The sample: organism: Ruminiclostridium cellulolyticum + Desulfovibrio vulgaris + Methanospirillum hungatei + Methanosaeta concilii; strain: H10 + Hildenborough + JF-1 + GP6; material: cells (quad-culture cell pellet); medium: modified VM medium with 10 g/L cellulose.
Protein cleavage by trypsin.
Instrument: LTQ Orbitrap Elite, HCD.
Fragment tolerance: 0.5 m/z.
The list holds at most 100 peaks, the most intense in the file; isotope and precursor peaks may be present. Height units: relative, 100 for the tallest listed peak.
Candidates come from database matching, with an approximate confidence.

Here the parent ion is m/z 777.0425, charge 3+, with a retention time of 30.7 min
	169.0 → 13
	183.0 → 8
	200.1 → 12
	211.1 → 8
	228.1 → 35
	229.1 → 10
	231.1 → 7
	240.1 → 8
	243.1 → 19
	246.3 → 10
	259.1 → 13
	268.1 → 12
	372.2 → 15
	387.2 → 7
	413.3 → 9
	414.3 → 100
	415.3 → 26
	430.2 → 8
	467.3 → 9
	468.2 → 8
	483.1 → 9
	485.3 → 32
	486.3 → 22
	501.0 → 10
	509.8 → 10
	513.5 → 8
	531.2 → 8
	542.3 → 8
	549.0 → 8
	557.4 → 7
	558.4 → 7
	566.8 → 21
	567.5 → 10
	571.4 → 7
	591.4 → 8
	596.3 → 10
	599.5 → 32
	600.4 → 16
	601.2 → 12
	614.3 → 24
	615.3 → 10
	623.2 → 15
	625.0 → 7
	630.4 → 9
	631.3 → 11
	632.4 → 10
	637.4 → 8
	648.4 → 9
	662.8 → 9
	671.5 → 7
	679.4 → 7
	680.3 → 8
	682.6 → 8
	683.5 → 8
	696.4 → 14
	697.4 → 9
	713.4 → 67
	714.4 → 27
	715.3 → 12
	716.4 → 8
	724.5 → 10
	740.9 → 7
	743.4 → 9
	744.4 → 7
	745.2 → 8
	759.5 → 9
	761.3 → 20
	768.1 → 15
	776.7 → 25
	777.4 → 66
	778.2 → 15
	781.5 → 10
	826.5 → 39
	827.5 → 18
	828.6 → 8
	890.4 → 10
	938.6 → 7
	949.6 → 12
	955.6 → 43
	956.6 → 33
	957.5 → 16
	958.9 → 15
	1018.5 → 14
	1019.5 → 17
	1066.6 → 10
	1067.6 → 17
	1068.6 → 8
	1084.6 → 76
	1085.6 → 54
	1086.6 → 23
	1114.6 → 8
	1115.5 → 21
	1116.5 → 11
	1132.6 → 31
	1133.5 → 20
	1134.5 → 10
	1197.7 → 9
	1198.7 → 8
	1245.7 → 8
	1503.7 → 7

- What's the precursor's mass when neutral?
  Applying (m/z − 1.00728) × 3 yields 2328.106 Da.

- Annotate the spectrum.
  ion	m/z
y(2)+ +VK	246.3
y(4)+ +PA	414.3
y(5)+ +A	485.3
y(5)++	243.1
y(7)+ +NN	713.4
y(8)+ +I	826.5
y(9)+ +E	955.6
y(10)+ +E	1084.6
y(11)+ +I	1197.7
b(2)+ +IN	228.1
b(4)+ +SD	430.2
b(5)+ +T	531.2
b(7)+ +TE	761.3
b(8)+ +E	890.4
b(9)+ +Q	1018.5
b(10)+ +N	1132.6
b(10)++	566.8
b(11)+ +I	1245.7
b(11)++	623.2
b(13)+ +EE	1503.7
y(5)-H2O+	467.3
y(7)-NH3+	696.4
y(9)-NH3+	938.6
y(10)-H2O+	1066.6
b(2)-NH3+	211.1
b(17)-H2O++	949.6
a(2)+	200.1
y(6)+ or y(11)++	599.5
b(6)-H2O+ or b(11)-H2O++	614.3
b(7)-H2O+ or b(13)-H2O++	743.4
y(4)+ iso1	415.3
y(7)+ iso1	714.4
y(8)+ iso1	827.5
y(9)+ iso1	956.6
y(10)+ iso1	1085.6
b(10)+ iso1	1133.5

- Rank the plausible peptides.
    INSDTTEEQNIEEINNAPAVK - 0.99

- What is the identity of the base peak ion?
  Assignment for m/z 414.3: y(4)+, i.e. the last 4 residues (PAVK), charge 1+.

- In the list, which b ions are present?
  b2, b4, b5, b7, b8, b9, b10, b11 and b13.